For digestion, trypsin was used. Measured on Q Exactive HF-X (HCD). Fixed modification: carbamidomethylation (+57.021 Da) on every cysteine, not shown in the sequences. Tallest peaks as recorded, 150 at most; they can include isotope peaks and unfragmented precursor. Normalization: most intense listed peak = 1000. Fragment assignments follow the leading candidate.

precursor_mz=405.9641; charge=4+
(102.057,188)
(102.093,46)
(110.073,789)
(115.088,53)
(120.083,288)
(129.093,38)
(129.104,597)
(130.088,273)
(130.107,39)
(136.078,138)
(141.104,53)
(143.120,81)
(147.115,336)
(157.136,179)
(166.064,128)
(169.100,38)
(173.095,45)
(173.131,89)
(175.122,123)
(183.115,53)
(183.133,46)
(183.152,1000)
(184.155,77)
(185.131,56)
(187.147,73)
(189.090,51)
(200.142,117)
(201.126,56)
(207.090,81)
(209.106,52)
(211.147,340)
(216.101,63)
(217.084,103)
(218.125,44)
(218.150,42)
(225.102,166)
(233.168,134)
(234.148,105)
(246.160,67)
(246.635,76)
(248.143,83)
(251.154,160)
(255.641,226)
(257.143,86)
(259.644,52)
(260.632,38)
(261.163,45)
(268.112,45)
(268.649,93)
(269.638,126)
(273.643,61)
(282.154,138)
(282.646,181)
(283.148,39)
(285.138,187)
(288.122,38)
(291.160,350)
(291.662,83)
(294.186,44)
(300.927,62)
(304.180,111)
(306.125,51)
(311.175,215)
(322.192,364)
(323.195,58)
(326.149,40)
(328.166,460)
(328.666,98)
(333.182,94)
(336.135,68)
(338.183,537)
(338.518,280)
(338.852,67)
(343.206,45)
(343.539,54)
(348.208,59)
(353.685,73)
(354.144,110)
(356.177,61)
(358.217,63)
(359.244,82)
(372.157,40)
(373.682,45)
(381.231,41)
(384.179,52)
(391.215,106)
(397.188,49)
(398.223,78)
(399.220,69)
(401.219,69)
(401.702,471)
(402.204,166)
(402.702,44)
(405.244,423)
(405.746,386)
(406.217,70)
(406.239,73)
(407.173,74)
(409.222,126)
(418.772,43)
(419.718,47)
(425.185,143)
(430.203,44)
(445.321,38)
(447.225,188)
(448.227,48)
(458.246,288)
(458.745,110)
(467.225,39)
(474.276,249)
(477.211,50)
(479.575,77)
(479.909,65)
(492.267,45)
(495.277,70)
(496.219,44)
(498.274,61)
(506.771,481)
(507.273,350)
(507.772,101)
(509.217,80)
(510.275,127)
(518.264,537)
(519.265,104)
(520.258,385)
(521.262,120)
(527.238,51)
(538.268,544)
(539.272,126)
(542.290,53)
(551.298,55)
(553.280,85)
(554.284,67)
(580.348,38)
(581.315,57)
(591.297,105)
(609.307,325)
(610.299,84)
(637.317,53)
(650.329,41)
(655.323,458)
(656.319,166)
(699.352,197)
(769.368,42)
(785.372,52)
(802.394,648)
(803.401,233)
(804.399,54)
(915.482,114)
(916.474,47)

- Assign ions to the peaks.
  y1 +K at 147.115; y3 +GE at 333.182; y4 +N at 447.225; y5 +A at 518.264; y6 +H at 655.323; y6²⁺ at 328.166; y7 +F at 802.394; y7²⁺ at 401.702; y8 +I at 915.482; y8²⁺ at 458.246; y9²⁺ +P at 506.771; y9³⁺ at 338.183; y10²⁺ +A at 542.290; y12²⁺ +SE at 650.329; y13³⁺ +H at 479.575; b2 +AI at 185.131; b3 +H at 322.192; b4 +S at 409.222; b5 +E at 538.268; b5²⁺ at 269.638; b6 +A at 609.307; b7²⁺ +P at 353.685; y1-H2O at 129.104; y1-NH3 at 130.088; y4-NH3 at 430.203; y6-H2O at 637.317; y7-NH3 at 785.372; b3-H2O at 304.180; b4-H2O at 391.215; b5-H2O at 520.258; b5-H2O²⁺ at 260.632; b6-H2O at 591.297; b8-H2O²⁺ at 401.219; a2 at 157.136; a4 at 381.231; a5 at 510.275; a6 at 581.315; int AP-CO at 141.104; int AP at 169.100; int PI-CO at 183.152; int SE-CO at 189.090; int HS-H2O at 207.090; int HA at 209.106; int PI at 211.147; int SE at 217.084; int HS at 225.102; int IF-CO at 233.168; int IH at 251.154; int FH-CO at 257.143; int IF at 261.163; int FH at 285.138; int SEA at 288.122; int HSE-H2O at 336.135; int HSE at 354.144; int FHA at 356.177; int PIF at 358.217; int ANGE at 372.157; int IFH at 398.223; int HSEA at 425.185; int PIFH at 495.277; imm E at 102.057; imm H at 110.073; imm F at 120.083; y1-H2O M+1 at 130.107; int PI-CO M+1 at 184.155; b3 M+1 at 323.195; y6²⁺ M+1 at 328.666; y9³⁺ M+1 at 338.518; y9³⁺ M+2 at 338.852; y7²⁺ M+1 at 402.204; y7²⁺ M+2 at 402.702; y4 M+1 at 448.227; y8²⁺ M+1 at 458.745; y13³⁺ M+1 at 479.909; y9²⁺ M+1 at 507.273; y9²⁺ M+2 at 507.772; y5 M+1 at 519.265; b5-H2O M+1 at 521.262; b5 M+1 at 539.272; y7 M+1 at 803.401; y7 M+2 at 804.399

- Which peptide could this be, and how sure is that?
  #1 AIHSEAPIFHANGEK - 0.99

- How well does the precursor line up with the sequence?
  With a calculated m/z of 405.9587, the error comes to +13.4 ppm.

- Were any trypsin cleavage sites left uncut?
  No missed cleavages.

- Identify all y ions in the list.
  y1, y3, y4, y5, y6, y7, y8, y9, y10, y12 and y13.